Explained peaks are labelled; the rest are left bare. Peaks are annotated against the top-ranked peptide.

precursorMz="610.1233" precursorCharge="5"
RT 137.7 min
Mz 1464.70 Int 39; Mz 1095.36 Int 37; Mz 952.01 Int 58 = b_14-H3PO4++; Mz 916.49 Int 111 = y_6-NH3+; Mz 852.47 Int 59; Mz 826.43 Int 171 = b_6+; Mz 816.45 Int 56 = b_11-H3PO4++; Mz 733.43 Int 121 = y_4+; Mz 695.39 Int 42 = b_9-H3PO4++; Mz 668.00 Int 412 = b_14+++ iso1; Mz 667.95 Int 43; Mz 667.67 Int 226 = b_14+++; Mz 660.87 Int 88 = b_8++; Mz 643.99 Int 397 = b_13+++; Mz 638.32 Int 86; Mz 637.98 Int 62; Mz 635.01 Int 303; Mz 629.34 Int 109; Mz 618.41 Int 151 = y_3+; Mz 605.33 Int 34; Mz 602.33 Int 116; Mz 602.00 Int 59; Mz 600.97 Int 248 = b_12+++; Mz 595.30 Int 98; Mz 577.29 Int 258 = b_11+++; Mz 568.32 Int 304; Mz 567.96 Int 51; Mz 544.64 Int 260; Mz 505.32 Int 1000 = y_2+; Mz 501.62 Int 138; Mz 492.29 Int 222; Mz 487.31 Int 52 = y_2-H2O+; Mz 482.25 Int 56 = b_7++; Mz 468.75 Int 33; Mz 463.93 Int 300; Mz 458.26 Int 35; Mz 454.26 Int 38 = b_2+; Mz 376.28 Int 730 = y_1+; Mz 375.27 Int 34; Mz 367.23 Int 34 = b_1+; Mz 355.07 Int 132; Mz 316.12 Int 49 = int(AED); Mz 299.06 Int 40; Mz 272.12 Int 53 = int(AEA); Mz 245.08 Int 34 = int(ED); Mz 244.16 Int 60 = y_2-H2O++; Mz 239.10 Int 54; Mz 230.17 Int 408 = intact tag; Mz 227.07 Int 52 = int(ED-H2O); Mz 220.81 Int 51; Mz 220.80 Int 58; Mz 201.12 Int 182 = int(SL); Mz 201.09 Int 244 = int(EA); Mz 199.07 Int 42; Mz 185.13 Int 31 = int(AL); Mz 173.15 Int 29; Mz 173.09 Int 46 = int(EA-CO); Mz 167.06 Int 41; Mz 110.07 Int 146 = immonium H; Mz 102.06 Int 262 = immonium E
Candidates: {"[+229.1629]-HSSLGDHK[+229.1629]S[+79.9663]LEAEALAEDIEK[+229.1629]": "almost certain"}
Modified residues: a TMT 6/10/11-plex tag on the N-terminus, a TMT 6/10/11-plex tag on K8, phosphorylation on S9 and a TMT 6/10/11-plex tag on K21
Elemental formula: C120[13C]12H216N30[15N]3O46P
Matched intensity: 67%
Cleavages seen: 13 of 20
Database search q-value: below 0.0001
Protein: SLIT-ROBO Rho GTPase-activating protein 3 (Srgap3, Q812A2)
Protein positions: 946-966
Observed mass: 3045.580 Da

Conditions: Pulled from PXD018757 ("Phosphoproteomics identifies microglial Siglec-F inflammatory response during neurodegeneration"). Sample organism: Mus musculus. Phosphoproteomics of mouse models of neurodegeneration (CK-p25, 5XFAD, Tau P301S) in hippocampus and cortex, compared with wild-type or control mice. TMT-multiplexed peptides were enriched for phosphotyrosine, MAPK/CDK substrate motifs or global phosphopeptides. Sample conditions: method: TMT labelled, phosphopeptide enrichment, LC-MS/MS. Proteins were cut into peptides with trypsin. Fragmented using HCD.